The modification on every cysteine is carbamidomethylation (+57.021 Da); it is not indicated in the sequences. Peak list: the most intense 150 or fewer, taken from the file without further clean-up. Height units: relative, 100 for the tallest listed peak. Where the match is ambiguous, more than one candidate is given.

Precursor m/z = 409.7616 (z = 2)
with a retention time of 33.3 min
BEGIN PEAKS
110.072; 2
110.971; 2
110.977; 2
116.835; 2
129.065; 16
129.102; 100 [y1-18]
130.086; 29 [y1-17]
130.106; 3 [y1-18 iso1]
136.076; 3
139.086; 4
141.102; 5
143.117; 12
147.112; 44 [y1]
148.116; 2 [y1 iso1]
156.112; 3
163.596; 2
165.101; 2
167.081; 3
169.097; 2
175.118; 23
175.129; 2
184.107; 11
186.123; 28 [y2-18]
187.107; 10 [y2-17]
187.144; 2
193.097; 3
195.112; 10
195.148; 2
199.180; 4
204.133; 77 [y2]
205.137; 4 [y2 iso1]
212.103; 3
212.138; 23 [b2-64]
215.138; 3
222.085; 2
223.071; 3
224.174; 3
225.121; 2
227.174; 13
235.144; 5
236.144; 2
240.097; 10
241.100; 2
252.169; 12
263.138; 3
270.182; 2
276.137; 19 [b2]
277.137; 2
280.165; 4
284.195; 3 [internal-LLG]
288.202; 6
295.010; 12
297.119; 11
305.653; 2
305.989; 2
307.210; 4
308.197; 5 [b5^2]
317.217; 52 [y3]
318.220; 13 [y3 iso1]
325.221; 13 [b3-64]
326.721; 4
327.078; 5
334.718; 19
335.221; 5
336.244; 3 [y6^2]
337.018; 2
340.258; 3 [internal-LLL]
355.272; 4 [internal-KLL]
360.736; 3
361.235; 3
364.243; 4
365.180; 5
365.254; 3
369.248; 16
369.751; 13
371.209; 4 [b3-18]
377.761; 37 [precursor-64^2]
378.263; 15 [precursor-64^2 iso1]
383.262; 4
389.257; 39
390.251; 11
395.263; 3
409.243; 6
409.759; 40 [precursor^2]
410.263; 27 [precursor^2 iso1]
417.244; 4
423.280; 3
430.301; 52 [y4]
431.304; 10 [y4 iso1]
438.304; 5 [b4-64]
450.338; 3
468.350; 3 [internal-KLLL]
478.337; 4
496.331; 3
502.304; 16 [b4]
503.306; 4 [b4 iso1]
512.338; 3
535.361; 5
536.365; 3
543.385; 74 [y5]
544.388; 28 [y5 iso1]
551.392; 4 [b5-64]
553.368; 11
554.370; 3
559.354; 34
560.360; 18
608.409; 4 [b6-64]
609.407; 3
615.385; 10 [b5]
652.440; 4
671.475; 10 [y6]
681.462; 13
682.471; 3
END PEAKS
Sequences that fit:
1. M(+15.99)KLLLGK, 0.99
Modified residues: oxidation on M1 | Elemental formula: C37H71N9O9S | Monoisotopic mass: 817.5095 Da | Error: -1.1 ppm | Explained intensity: 61% | Protein: Ubiquitin-conjugating enzyme E2 S (UBE2S, Q16763) | Residues: 62-68 | Precursor neutral mass: 817.509 Da | Order not shown by the fragments: none

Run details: Sampled organism(s): Homo sapiens. The protease used was trypsin. The fragmentation method was HCD.